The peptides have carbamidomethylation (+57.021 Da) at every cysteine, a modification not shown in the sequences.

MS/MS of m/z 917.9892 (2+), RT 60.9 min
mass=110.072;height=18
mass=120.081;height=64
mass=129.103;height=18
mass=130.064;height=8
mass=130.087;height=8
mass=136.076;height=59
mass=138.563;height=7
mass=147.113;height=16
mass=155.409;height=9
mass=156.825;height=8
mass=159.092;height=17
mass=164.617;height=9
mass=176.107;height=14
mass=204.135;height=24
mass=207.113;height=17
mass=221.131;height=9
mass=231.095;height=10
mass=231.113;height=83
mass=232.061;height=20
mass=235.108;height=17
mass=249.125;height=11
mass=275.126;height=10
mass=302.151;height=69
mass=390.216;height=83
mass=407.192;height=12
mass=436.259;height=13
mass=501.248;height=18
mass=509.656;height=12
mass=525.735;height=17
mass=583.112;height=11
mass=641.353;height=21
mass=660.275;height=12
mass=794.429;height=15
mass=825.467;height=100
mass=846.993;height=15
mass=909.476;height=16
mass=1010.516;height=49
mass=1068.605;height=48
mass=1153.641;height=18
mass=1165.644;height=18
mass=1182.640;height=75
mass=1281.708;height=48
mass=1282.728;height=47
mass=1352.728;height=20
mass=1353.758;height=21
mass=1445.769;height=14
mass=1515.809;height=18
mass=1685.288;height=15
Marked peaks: 825.467 (y7) | 231.113 (b2-H2O) | 390.216 (y3) | 1182.640 (y10) | 302.151 (b3-H2O) | 120.081 (immonium F) | 136.076 (immonium Y) | 1010.516 (b9) | 1068.605 (y9) | 1281.708 (y11) | 204.135 (y2) | 641.353 (y11^2+) | 1352.728 (y12) | 501.248 (y4-NH3) | 129.103 (y1-H2O) | 1515.809 (y13) | 207.113 (AY-CO internal) | 159.092 (immonium W) | 235.108 (AY internal) | 147.113 (y1) | 909.476 (p-NH3^2+) | 1445.769 (b13) | 436.259 (PPLQ internal) | 407.192 (TAYA internal) | 249.125 (b2) | 221.131 (a2) | 130.087 (y1-NH3)
Best match: FTAYAVNSRPPLQWGK (confidence 0.99)
Mods: none | Chemical formula: C86H127N23O22 | Intensity explained: 75% | Protein match: ADP-ribosylhydrolase ARH1 (ADPRH, P54922) | Protein's organism: Homo sapiens

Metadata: The sample under study is from Homo sapiens. The data were collected using HCD fragmentation.